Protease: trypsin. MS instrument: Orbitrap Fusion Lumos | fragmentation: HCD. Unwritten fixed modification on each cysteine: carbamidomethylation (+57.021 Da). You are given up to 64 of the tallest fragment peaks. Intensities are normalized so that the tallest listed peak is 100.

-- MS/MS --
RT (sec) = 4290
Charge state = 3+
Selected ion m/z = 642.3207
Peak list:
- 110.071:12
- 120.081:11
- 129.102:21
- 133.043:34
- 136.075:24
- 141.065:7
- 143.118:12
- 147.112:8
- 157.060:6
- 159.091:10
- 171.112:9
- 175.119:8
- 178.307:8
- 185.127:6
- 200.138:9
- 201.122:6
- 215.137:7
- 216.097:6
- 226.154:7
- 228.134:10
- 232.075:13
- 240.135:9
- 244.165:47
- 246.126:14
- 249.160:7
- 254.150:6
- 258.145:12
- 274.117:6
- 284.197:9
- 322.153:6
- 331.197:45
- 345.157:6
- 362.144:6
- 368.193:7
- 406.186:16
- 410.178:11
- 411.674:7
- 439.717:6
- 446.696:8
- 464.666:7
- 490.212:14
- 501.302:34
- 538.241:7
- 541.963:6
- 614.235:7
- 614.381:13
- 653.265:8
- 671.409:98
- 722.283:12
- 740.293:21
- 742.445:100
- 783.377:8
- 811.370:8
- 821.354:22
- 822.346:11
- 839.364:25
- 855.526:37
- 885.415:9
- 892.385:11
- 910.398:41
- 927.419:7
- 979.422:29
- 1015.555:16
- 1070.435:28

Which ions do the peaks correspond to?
{"y(1)+": 147.112, "y(2)+": 244.165, "y(3)+": 331.197, "y(5)+": 501.302, "y(6)+": 614.381, "y(7)+": 671.409, "y(8)+": 742.445, "y(9)+": 855.526, "y(10)+": 1015.555, "b(2)+": 216.097, "b(4)+": 410.178, "b(5)+": 538.241, "b(6)+": 653.265, "b(7)+": 740.293, "b(8)+": 839.364, "b(9)+": 910.398, "b(10)+": 1070.435, "y(1)-H2O+": 129.102, "y(2)-H2O+": 226.154, "b(7)-H2O+": 722.283, "b(8)-H2O+": 821.354, "b(8)-NH3+": 822.346, "b(8)-NH3++": 411.674, "b(9)-H2O+": 892.385, "b(9)-H2O++": 446.696, "a(8)+": 811.370, "int VA-CO": 143.118, "int VA": 171.112, "int LA": 185.127, "int IS": 201.122, "int GLG": 228.134, "int AC": 232.075, "int SVA-H2O": 240.135, "int SVA": 258.145, "int LGI": 284.197, "int ACL": 345.157, "Imm-H": 110.071, "Imm-C(cam)": 133.043}

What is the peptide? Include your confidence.
TNGHQDSVACLAGLGISPK
Probability correct: 99%
Other contenders: none found

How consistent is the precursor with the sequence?
Against the calculated m/z of 642.3230, the error is -3.6 ppm.

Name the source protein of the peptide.
Root phototropism protein 3 (RPT3, Q9FMF5), residues 353 to 371 (other genes whose proteins hold it: 3).

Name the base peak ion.
Peak m/z 742.445 -> y(8)+: the last 8 residues (AGLGISPK), charge 1+.